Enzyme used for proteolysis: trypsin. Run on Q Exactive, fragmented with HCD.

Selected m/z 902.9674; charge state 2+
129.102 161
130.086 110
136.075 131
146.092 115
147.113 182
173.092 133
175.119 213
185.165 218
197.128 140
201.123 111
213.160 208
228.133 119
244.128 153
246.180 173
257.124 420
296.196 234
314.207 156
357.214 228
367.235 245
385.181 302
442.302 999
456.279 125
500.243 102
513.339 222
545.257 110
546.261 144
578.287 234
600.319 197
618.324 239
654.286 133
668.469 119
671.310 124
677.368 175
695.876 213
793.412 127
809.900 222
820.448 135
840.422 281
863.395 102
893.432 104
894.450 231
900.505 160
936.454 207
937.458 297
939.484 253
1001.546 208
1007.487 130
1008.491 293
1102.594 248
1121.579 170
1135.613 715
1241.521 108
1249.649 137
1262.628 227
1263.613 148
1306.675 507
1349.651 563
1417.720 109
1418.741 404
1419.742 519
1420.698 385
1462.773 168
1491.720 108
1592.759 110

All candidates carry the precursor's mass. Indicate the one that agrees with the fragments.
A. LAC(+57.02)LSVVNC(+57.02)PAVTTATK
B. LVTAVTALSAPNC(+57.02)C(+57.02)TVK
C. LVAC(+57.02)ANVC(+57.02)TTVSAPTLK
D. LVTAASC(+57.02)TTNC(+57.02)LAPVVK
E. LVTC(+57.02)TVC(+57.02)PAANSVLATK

The answer is LVTAASC(+57.02)TTNC(+57.02)LAPVVK, option D.

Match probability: 0.98
What each peak is: y1 at 147.113, y2 at 246.180, y4 at 442.302, y5 at 513.339, y8 at 900.505, y9 at 1001.546, y10 at 1102.594, y11 at 1262.628, y12 at 1349.651, y13 at 1420.698, y14 at 1491.720, y15 at 1592.759, b2 at 213.160, b3 at 314.207, b5 at 456.279, y1-H2O at 129.102, y1-NH3 at 130.086, b3-H2O at 296.196, b4-H2O at 367.235, a2 at 185.165, prec-NH3++ at 894.450, int(TAA) at 244.128
Probable co-eluting peptide: SGAQGVGNPVVYVGSTTGR, 2+, precursor 903.46. Ions: y1 at 175.119, b6 at 500.243, y6 at 578.287, b8 at 671.310, y8 at 840.422, y9 at 939.484, y11 at 1135.613, y12 at 1249.649, y13 at 1306.675